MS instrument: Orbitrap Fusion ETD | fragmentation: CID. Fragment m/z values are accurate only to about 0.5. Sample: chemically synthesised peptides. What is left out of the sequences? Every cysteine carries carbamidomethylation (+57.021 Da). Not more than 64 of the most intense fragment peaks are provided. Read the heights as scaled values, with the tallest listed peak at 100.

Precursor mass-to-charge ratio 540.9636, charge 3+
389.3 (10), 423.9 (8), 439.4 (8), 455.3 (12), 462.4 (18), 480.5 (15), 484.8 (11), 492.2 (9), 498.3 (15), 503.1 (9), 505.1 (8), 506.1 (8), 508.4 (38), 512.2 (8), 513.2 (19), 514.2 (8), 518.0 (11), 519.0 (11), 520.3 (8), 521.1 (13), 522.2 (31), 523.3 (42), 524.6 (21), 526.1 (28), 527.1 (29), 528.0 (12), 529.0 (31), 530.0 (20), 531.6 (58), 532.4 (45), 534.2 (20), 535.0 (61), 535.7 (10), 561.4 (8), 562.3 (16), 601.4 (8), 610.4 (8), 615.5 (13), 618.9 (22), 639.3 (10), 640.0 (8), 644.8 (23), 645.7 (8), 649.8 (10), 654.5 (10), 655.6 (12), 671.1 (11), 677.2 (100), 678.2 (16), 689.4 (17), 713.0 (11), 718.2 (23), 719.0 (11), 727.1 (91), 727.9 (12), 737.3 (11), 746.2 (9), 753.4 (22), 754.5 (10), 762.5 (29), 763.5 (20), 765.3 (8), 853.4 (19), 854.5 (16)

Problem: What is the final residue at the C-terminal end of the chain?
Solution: It is arginine (R).

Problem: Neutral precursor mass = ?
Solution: By the relation M = (m/z − 1.00728) × 3, M is 1619.869 Da.

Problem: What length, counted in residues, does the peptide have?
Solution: Residue count: 15.

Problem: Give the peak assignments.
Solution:
ion	m/z
y3 +TIR	389.3
y5 +LH	639.3
y6 +N	753.4
y8(2+) +GL	462.4
y9(2+) +E	527.1
y10(2+) +A	562.3
y11(2+) +I	618.9
y13(2+) +SE	727.1
y14(2+) +A	762.5
b5	498.3
parent-H2O(3+)	535.0
y6+i	754.5

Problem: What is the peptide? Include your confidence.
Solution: PASEIAEGLNLHTIR
Assignment confidence: 99%

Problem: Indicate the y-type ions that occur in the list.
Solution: y3, y5, y6, y8, y9, y10, y11, y13 and y14.